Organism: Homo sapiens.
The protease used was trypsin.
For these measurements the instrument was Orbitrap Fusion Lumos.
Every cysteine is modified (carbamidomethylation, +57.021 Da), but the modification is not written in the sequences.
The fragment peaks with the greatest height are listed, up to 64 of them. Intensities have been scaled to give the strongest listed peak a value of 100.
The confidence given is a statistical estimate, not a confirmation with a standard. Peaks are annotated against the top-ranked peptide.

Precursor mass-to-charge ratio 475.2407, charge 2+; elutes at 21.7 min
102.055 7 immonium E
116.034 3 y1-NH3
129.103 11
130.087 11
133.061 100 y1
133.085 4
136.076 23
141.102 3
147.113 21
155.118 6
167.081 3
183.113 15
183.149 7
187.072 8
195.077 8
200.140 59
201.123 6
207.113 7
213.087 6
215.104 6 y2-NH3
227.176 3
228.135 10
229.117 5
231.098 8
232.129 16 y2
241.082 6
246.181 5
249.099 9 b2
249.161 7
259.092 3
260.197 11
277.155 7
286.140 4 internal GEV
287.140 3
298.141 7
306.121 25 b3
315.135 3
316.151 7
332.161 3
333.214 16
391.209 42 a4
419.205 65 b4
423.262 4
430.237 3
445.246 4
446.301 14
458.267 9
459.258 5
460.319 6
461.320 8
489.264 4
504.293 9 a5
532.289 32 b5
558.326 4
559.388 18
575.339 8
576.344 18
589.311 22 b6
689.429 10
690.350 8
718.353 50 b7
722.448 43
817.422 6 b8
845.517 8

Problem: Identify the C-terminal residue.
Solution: Asparagine, symbol N.

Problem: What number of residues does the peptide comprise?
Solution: Length: 9 residues.

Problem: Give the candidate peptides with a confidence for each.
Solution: {"[Gln->pyro-Glu]-QHGLLGEVN": "99%"}

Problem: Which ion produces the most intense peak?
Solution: The identity of the m/z 133.061 peak is y1: the last residue (N), charge 1+.

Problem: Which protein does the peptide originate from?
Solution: Voltage-gated hydrogen channel 1 (HVCN1, Q96D96), residues 265 to 273.

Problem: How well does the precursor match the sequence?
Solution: +0.4 ppm, based on a calculated m/z of 475.2405.

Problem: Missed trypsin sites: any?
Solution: No missed sites.